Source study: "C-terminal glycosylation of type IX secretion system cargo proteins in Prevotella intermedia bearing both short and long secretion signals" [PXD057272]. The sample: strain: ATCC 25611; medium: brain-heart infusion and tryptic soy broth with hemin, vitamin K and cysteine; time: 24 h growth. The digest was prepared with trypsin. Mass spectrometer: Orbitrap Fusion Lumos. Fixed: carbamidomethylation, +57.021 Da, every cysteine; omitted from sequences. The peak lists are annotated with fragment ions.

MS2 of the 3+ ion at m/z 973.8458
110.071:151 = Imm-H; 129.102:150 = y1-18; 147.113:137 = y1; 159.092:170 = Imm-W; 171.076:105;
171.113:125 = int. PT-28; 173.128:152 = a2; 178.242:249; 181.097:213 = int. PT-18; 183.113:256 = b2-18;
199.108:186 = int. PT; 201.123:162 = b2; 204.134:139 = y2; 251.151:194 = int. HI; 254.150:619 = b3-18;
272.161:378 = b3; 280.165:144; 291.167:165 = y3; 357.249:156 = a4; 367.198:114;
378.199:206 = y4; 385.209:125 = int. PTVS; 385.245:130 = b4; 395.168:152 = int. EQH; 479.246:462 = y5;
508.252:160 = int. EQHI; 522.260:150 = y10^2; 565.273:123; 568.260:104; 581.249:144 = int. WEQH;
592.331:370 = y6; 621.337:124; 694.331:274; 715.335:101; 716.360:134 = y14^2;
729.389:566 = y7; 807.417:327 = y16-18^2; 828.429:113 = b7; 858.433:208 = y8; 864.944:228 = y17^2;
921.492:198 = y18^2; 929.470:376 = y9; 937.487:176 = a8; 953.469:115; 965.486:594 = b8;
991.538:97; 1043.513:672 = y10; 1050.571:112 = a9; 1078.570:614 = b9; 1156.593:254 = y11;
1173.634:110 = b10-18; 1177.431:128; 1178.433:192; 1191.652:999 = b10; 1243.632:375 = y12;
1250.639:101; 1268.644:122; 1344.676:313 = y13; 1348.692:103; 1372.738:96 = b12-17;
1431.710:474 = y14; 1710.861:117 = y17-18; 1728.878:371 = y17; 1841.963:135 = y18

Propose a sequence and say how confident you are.
LSALWEQHILPTVSTSLNAEHLTSSGK
Reliability: 0.99

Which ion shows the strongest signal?
m/z 1191.652 is labelled b10, which refers to the first 10 residues (LSALWEQHIL), charge 1+.

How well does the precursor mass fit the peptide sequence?
The calculated m/z equals 973.8452; accordingly, the error equals +0.6 ppm.

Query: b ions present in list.
b2, b3, b4, b7, b8, b9 and b10.

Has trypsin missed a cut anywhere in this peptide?
Zero missed sites.